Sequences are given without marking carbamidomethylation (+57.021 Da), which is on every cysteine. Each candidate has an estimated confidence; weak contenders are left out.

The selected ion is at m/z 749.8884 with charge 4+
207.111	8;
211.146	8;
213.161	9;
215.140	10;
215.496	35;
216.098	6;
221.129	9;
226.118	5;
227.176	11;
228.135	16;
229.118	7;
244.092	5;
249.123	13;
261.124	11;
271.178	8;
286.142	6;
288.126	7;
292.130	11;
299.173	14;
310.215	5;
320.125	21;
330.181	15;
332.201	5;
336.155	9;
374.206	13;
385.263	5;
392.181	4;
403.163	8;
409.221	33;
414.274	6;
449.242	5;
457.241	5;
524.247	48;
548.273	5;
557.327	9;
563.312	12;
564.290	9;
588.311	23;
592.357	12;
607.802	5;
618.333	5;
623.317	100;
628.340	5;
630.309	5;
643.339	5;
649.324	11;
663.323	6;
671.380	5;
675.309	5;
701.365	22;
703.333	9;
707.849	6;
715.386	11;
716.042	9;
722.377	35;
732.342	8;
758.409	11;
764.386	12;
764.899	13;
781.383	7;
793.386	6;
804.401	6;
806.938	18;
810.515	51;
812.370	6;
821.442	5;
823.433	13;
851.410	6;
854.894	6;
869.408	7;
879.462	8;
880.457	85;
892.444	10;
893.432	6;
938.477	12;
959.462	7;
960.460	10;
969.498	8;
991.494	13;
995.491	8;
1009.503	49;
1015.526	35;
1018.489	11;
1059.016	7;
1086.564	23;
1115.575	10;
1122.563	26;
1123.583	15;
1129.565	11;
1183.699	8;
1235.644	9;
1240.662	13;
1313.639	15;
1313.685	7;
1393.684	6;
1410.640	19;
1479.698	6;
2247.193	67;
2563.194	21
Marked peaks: 409.221 is y(3), 524.247 is y(4), 623.317 is y(5), 722.377 is y(6), 823.433 is y(7), 880.457 is y(8), 1009.503 is y(9), 1122.563 is y(10), 1235.644 is y(11), 618.333 is y(11)^2, 764.899 is y(14)^2, 969.498 is y(18)^2, 2247.193 is y(21), 449.242 is b(4), 991.494 is y(9)-H2O, 892.444 is y(17)-NH3^2, 1115.575 is y(21)-NH3^2, 330.181 is b(3)-H2O, 732.342 is b(6)-H2O, 1393.684 is b(12)-H2O, 1129.565 is b(21)-NH3^2, 211.146 is int. PI, 213.161 is int. IV, 216.098 is int. QS, 221.129 is int. FT-CO, 227.176 is int. IL, 249.123 is int. FT, 310.215 is int. PIV, 336.155 is int. SFT, 403.163 is int. TWD
Rank 1: LSFTWDPIVHQSGHGVILEGTVVDFSR (99%)
Precursor mass error: +1.8 ppm
Explained intensity: 46%
Bonds covered: 13 of 26
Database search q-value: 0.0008
Protein's organism: Danio rerio
Residues the ladder does not order: L1-T4, W5-D6, P7-V9, H10-G13, H14-V16, F25-R27

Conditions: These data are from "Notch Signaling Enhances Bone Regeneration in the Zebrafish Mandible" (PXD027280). The sample was sourced from Danio rerio. The sample: material: regenerating mandible tissue. The peptides come from proteins digested with trypsin. Measured on Q Exactive HF. Multiply charged fragments may be listed at their singly charged m/z, since the data were charge-deconvoluted.